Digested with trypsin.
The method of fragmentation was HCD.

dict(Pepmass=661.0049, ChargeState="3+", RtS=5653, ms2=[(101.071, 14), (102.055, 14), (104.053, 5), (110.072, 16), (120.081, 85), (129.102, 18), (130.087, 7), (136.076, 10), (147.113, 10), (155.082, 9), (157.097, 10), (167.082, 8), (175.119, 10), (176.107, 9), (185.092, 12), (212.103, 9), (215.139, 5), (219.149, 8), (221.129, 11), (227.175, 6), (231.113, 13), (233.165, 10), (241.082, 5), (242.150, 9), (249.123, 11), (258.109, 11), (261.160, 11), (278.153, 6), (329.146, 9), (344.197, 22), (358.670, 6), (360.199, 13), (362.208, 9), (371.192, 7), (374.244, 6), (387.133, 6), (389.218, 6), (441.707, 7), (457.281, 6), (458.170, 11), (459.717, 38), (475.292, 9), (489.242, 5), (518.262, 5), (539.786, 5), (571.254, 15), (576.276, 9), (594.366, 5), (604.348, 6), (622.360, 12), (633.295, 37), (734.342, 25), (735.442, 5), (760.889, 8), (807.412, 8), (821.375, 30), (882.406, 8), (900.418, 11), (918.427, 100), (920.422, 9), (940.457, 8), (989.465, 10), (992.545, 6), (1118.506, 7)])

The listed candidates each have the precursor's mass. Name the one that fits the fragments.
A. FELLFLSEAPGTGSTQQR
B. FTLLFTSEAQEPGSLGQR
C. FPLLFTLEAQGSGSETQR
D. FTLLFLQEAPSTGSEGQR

D

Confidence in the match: confident
Fragment annotation: 918.427: y9, 120.081: Imm-F, 459.717: y9(2+), 633.295: y6, 821.375: y8, 734.342: y7, 344.197: b3-H2O, 101.071: Imm-Q, 102.055: Imm-E, 360.199: y3, 231.113: b2-H2O, 185.092: int(PS), 622.360: b5, 221.129: a2, 900.418: y9-H2O, 249.123: b2, 258.109: int(QE), 261.160: int(LF), 157.097: int(PS-CO), 233.165: int(LF-CO), 175.119: y1, 989.465: y10, 475.292: b4, 576.276: y5, 242.150: int(LQ), 329.146: int(QEA), 362.208: b3, 167.082: int(PS-H2O), 371.192: int(LQE), 1118.506: y11, 227.175: int(LL), 604.348: b5-H2O, 358.670: y7-H2O(2+), 992.545: b8, 389.218: int(FLQ), 374.244: int(LLF), 457.281: b4-H2O, 215.139: int(TL), 594.366: a5, 735.442: b6, 489.242: y4, 518.262: int(FLQE)